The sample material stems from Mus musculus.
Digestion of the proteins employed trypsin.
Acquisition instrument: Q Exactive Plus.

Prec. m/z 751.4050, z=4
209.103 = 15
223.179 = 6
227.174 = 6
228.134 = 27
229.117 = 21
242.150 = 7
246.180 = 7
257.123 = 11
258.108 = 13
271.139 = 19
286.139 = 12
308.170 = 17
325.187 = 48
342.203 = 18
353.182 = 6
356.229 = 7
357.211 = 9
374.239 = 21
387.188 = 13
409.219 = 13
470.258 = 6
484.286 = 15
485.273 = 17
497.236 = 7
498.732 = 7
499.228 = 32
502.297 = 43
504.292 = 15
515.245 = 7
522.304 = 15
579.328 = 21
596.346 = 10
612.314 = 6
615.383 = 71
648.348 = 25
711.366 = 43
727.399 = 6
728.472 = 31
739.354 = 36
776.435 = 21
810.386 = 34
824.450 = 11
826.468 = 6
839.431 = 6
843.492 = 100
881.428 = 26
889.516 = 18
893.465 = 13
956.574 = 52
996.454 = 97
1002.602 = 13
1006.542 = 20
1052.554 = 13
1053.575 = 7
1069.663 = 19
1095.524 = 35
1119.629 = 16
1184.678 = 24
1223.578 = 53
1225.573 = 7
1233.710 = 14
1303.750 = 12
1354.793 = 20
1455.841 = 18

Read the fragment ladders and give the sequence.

Precursor record: m/z 751.4050 | charge 4+ | neutral mass 3001.591 Da.

Stepping through the y ions from the C-terminus, beginning from water plus a proton (19.018):
y2 246.180: +227.162 = a gap that may be K + V (this step gives no order)
y3 374.239: +128.059 = Q
y4 502.297: +128.058 = Q
y5 615.383: +113.086 = L/I
y6 728.472: +113.089 = L/I
y7 843.492: +115.020 = D
y8 956.574: +113.082 = L/I
y9 1069.663: +113.089 = L/I
y10 1184.678: +115.015 = D
y12 1354.793: +170.115 = a gap that may be A + V, or G + L/I (this step gives no order)
y13 1455.841: +101.048 = T
Delta mass, final y ion to intact peptide (MH+): 1546.76 = a stretch of undetermined residues

b ions: N-terminus first, starting mass one proton (1.007):
b2 209.103: +208.096 = a gap that may be A + H (this step gives no order)
b3 308.170: +99.067 = V
b4 409.219: +101.049 = T
b5 522.304: +113.085 = L/I
b6 579.328: +57.024 = G
b7 739.354: +160.026 = C(+57.02)
b8 810.386: +71.032 = A
b9 881.428: +71.042 = A
b10 996.454: +115.026 = D
b11 1095.524: +99.070 = V
b12 1223.578: +128.054 = Q

b 1223.578 plus y 1455.841 differs from the neutral mass plus two protons by 324.19 = a stretch of undetermined residues

Combined: [208.096]VTLGC[Carbamidomethyl]AADVQ[324.19]T[170.115]DLLDLLQQ[227.162]. These steps give only the mass of each gap. Any L could be I.

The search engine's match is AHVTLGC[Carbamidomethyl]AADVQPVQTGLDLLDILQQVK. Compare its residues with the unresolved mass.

208.096 Da is AH, whose residues add up to 208.096.
324.19 Da is PVQ, whose residues add up to 324.180.
170.115 Da is GL, whose residues add up to 170.106.
227.162 Da is VK, whose residues add up to 227.163.
Peptide mass: 3001.591 Da (calculated).

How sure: 0.99
Ions assigned: 246.180 y(2) | 374.239 y(3) | 502.297 y(4) | 615.383 y(5) | 728.472 y(6) | 843.492 y(7) | 956.574 y(8) | 1069.663 y(9) | 1184.678 y(10) | 1354.793 y(12) | 1455.841 y(13) | 209.103 b(2) | 308.170 b(3) | 409.219 b(4) | 522.304 b(5) | 579.328 b(6) | 739.354 b(7) | 810.386 b(8) | 881.428 b(9) | 996.454 b(10) | 498.732 b(10)++ | 1095.524 b(11) | 1223.578 b(12) | 356.229 y(3)-H2O | 357.211 y(3)-NH3 | 484.286 y(4)-H2O | 485.273 y(4)-NH3 | 826.468 y(7)-NH3 | 504.292 b(5)-H2O | 227.174 internal LL | 228.134 internal VQ | 229.117 internal LD | 242.150 internal LQ | 257.123 internal QQ | 258.108 internal AAD | 286.139 internal ADV | 325.187 internal VQP | 342.203 internal LDL | 387.188 internal TGLD | 470.258 internal DILQ